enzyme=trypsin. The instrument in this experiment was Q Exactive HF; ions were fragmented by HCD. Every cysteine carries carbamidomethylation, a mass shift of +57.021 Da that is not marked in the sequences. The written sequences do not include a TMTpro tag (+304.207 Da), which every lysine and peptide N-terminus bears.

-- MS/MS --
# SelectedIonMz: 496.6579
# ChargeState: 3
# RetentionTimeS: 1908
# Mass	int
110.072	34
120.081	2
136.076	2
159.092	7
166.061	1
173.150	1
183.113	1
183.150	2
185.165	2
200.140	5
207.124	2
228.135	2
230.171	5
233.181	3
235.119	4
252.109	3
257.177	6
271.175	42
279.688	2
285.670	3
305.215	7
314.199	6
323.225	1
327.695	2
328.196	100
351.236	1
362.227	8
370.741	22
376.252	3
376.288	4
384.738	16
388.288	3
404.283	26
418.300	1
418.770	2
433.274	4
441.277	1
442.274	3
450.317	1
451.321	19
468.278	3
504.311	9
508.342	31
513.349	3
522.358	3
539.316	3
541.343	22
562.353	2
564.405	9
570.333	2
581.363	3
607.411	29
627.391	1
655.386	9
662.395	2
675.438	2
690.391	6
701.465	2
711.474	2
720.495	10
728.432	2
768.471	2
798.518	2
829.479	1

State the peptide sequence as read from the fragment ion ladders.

Precursor at m/z 496.6579 and 3+, hence neutral mass 1486.952 Da.

With water plus a proton (19.018) as the starting point, the y ladder from the C-terminus reads:
y1 451.321: +432.303 = K(+304.21)
y2 508.342: +57.021 = G
y3 607.411: +99.069 = V
y4 720.495: +113.084 = L/I
Final y -> MH+: 767.46 = unidentified residues

b ions in order from the N-terminus, measured from a proton (1.007):
b1 404.283: +403.276 = V with the terminal +304.21
b2 541.343: +137.060 = H
b3 655.386: +114.043 = N
b4 768.471: +113.085 = L/I

With a calculated mass of 1486.948 Da, VHNIIVGK is the matched peptide. The masses do not tell L from I, so that choice is not read from the ladders.

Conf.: 0.99
Peaks accounted for: 110.07 imm. H, 200.14 int NI-CO, 228.14 int NI, 252.11 int HN, 271.18 b2^2, 305.22 intact tag, 328.20 b3^2, 376.29 a1, 384.74 b4^2, 404.28 b1, 441.28 b5^2, 451.32 y1, 508.34 y2, 513.35 a2, 541.34 b2, 607.41 y3, 627.39 a3, 655.39 b3, 720.50 y4, 768.47 b4